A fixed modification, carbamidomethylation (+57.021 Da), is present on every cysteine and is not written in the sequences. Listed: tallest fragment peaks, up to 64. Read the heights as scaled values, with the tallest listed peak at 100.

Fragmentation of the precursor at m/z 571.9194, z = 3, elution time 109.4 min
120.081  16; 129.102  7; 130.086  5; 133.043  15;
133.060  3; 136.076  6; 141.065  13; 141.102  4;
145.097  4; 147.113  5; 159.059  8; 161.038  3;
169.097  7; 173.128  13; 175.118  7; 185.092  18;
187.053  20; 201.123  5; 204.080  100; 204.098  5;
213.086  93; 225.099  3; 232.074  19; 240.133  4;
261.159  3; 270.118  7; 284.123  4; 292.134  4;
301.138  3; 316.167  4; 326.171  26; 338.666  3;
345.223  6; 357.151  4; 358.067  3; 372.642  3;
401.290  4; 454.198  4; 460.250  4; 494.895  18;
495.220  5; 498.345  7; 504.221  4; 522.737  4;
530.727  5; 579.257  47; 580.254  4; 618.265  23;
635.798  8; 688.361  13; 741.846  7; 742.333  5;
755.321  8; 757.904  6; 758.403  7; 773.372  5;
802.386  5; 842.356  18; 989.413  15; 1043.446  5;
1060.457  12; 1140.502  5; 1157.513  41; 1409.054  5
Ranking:
  CAPDLPAFSHGGFSHN (prob. 99%)
Modified residues: only the fixed ones
Calculated mass: 1712.7365 Da
Mass error: -0.1 ppm
Matched intensity: 73%
From protein: Amine oxidase [copper-containing] 3 (AOC3, Q16853)
Organism: Homo sapiens
Observed mass: 1712.736 Da
Peak labels:
204.080 → a_2+
213.086 → int(PD)
579.257 → y_11++
1157.513 → y_11+
326.171 → int(PDL)
618.265 → y_6+
232.074 → b_2+
842.356 → y_8+
494.895 → y_14+++
185.092 → int(PD-CO)
120.081 → imm. F
989.413 → y_9+
133.043 → a_1+
1060.457 → y_10+
755.321 → y_7+
635.798 → y_12++
270.118 → y_2+
169.097 → int(AP)
741.846 → y_14++
530.727 → y_10++
1140.502 → y_11-NH3+
1043.446 → y_10-NH3+
495.220 → y_9++
357.151 → y_3+
284.123 → int(APD)
316.167 → int(PAF)
504.221 → y_4+
141.102 → int(AP-CO)
225.099 → int(SH)
301.138 → a_3+
133.060 → y_1+

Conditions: The sample material stems from Homo sapiens. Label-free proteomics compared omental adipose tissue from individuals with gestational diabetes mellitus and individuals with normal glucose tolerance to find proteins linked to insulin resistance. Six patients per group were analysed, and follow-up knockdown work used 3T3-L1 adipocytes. Conditions of this sample: material: omental adipose tissue; method: label-free, Q Exactive. Peptide fragmentation: HCD.